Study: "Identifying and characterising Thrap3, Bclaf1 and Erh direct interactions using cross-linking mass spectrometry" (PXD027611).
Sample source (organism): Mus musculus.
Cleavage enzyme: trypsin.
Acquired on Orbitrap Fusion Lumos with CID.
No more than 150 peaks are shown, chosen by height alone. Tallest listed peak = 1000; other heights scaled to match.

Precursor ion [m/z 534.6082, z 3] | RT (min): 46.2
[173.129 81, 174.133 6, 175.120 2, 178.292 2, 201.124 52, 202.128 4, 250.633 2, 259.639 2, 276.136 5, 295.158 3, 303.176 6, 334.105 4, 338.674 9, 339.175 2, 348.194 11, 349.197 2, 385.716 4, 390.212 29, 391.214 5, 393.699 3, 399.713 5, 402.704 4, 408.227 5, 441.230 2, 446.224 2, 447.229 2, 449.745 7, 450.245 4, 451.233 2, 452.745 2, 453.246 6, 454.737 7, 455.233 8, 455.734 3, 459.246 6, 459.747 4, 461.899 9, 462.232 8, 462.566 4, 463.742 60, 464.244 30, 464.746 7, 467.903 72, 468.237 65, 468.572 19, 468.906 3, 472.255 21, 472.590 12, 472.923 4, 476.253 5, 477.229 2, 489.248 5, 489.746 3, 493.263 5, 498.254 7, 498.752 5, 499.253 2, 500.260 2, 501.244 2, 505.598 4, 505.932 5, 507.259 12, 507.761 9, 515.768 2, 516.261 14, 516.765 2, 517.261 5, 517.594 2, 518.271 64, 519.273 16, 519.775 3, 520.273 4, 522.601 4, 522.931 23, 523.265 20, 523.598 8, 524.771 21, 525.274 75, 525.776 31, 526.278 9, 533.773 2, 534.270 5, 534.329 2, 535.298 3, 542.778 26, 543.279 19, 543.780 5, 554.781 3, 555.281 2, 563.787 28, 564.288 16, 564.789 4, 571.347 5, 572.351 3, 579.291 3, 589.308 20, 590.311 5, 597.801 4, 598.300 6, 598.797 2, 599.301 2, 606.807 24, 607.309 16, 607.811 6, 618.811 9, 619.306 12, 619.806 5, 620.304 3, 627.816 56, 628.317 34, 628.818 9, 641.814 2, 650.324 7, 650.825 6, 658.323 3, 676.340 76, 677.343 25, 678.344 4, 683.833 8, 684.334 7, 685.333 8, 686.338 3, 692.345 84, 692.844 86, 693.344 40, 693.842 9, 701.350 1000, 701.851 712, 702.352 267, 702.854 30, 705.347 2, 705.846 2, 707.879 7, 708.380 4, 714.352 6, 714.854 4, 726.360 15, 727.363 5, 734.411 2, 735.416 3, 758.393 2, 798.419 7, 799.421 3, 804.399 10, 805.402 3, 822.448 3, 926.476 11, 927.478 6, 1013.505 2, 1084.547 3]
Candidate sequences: no confident match
Precursor neutral mass: 1600.803 Da